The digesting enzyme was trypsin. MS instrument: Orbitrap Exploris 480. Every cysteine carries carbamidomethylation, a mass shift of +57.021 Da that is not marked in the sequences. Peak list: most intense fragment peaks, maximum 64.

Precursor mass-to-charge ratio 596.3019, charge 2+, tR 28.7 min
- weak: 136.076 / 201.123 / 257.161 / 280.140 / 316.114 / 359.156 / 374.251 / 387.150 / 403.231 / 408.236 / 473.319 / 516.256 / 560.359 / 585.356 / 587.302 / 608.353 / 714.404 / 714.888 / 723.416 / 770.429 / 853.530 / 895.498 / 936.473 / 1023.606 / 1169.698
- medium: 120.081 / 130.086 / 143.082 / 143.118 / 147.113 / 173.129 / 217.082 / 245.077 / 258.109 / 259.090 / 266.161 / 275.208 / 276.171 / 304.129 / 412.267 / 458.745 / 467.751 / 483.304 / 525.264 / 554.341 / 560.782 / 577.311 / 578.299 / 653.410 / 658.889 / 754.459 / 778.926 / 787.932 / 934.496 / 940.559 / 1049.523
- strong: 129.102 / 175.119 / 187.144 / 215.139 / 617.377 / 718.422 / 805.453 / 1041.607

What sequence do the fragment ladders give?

Neutral precursor mass: 1190.589 Da, from m/z 596.3019 at charge 2+.

Reading from the C-terminal end, the y series starts at water plus a proton (19.018):
y1 175.119: +156.101 = R
y3 374.251: +199.132 = perhaps A + K (order unknown)
y4 473.319: +99.068 = V
y6 617.377: +144.058 = perhaps G + S (order unknown)
y7 718.422: +101.045 = T
y8 805.453: +87.031 = S
y9 934.496: +129.043 = E
y10 1049.523: +115.027 = D
Intact peptide (MH+) less the final y ion: 142.07 = possibly A + A

b ladder from the N-terminus, baseline proton = 1.007:
b2 143.082: +142.075 = possibly A + A
b3 258.109: +115.027 = D
b4 387.150: +129.041 = E

So far the sequence reads [142.075 Da]DEST[144.058 Da]V[199.132 Da]R, with masses in place of the unread parts.

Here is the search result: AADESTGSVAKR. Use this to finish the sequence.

142.075 Da is AA, whose residues add up to 142.074.
144.058 Da is GS, whose residues add up to 144.053.
199.132 Da is AK, whose residues add up to 199.132.
The peptide's calculated mass is 1190.589 Da.

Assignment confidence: 99%
Peak assignments: 143.082 b2 | 175.119 y1 | 258.109 b3 | 316.114 int ADE | 359.156 a4 | 374.251 y3 | 387.150 b4 | 403.231 y8^2 | 458.745 y9-H2O^2 | 467.751 y9^2 | 473.319 y4 | 516.256 y10-H2O^2 | 525.264 y10^2 | 560.782 y11^2 | 587.302 p-H2O^2 | 617.377 y6 | 718.422 y7 | 805.453 y8 | 934.496 y9 | 1049.523 y10